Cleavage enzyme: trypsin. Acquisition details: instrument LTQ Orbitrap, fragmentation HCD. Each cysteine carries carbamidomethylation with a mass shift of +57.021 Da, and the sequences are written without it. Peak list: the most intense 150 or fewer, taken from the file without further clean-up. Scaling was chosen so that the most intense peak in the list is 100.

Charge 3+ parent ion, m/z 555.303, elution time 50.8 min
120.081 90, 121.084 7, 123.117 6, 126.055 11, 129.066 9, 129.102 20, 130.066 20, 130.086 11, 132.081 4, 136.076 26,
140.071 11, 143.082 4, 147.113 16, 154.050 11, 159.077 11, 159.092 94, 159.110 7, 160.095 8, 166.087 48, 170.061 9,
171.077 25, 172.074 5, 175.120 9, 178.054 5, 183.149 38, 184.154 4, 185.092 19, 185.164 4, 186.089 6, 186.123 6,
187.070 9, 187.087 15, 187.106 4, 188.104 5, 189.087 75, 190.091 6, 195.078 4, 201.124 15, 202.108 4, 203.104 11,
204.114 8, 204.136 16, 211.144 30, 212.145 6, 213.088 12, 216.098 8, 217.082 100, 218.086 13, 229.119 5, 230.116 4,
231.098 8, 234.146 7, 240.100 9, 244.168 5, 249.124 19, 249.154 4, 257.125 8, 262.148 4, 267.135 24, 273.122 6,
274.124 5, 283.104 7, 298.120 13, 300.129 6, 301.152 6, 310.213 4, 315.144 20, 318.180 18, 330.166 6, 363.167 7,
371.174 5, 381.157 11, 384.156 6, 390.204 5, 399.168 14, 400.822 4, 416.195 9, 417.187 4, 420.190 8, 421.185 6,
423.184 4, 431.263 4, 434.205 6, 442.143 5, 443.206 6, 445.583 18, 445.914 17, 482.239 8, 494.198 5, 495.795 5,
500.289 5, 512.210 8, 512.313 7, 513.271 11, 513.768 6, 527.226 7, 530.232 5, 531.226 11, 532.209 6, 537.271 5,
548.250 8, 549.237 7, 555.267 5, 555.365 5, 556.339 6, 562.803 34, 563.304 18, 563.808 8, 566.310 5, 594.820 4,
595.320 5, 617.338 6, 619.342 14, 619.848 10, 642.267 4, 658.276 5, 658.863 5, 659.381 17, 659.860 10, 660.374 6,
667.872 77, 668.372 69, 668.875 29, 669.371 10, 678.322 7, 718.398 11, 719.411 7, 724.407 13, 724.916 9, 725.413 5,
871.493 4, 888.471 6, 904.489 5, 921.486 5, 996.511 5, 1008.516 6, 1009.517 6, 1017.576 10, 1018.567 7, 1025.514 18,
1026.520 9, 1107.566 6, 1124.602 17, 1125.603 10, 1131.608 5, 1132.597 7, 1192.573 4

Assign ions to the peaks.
[(147.113, "y1 +K"), (204.136, "y2 +G"), (318.180, "y3 +N"), (431.263, "y4 +L"), (617.338, "y5 +W"), (888.471, "y7 +RD"), (1025.514, "y8 +H"), (513.271, "y8^2"), (1124.602, "y9 +V"), (562.803, "y9^2"), (619.342, "y10^2 +I"), (667.872, "y11^2 +P"), (445.583, "y11^3"), (724.407, "y12^2 +L"), (217.082, "b2 +SE"), (330.166, "b3 +L"), (129.102, "y1-H2O"), (130.086, "y1-NH3"), (186.123, "y2-H2O"), (187.106, "y2-NH3"), (301.152, "y3-NH3"), (1008.516, "y8-NH3"), (1107.566, "y9-NH3"), (658.863, "y11-H2O^2"), (189.087, "a2"), (310.213, "internal PIV"), (718.398, "internal PIVHRD"), (159.092, "Imm-W"), (160.095, "Imm-W 13C"), (190.091, "a2 13C"), (218.086, "b2 13C"), (445.914, "y11^3 13C"), (513.768, "y8^2 13C"), (563.304, "y9^2 13C"), (563.808, "y9^2 13C2"), (619.848, "y10^2 13C"), (668.372, "y11^2 13C"), (668.875, "y11^2 13C2"), (724.916, "y12^2 13C"), (725.413, "y12^2 13C2"), (1009.517, "y8-NH3 13C"), (1026.520, "y8 13C"), (1125.603, "y9 13C")]

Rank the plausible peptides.
SELPIVHRDWLNGK
Estimated confidence: near certain, 99%